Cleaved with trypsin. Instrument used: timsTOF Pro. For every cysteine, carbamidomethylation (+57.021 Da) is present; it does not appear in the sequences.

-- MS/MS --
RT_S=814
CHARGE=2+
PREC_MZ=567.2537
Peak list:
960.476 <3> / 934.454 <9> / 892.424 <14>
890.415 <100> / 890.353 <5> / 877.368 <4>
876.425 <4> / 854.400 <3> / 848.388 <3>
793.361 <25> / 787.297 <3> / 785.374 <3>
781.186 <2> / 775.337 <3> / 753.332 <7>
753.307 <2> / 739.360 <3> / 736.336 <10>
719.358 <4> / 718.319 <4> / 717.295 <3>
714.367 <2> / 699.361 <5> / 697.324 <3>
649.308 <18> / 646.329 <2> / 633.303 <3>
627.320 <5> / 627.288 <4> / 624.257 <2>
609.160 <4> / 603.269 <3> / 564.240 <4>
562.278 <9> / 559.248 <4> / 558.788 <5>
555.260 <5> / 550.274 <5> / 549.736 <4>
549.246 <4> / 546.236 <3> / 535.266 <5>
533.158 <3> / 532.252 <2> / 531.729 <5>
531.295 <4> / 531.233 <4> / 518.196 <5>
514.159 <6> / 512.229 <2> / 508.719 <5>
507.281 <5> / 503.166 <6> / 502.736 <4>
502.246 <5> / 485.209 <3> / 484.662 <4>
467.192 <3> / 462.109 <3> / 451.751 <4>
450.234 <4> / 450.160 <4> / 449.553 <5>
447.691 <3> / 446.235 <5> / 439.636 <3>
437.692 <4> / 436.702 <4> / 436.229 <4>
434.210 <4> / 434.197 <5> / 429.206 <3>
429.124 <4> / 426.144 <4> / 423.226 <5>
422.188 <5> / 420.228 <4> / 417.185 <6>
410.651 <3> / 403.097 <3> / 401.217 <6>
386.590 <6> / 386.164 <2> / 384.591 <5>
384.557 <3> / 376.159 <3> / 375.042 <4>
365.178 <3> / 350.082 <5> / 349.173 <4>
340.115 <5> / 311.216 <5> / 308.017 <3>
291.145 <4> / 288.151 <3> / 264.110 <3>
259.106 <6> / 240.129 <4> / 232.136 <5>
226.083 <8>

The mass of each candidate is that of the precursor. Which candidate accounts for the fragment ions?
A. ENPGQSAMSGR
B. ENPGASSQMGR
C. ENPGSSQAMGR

Answer: C (ENPGSSQAMGR). Counting the matched b and y ions gives 4 for A, 4 for B and 7 for C.

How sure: secure, 99%
Peak labels: 890.415 -> y9, 793.361 -> y8, 649.308 -> y6, 736.336 -> y7, 562.278 -> y5, 226.083 -> b2-H2O, 417.185 -> y4-NH3, 718.319 -> y7-H2O, 502.736 -> y10++, 434.210 -> y4, 436.702 -> y9-H2O++, 775.337 -> y8-H2O, 467.192 -> b5-H2O, 753.307 -> b8-H2O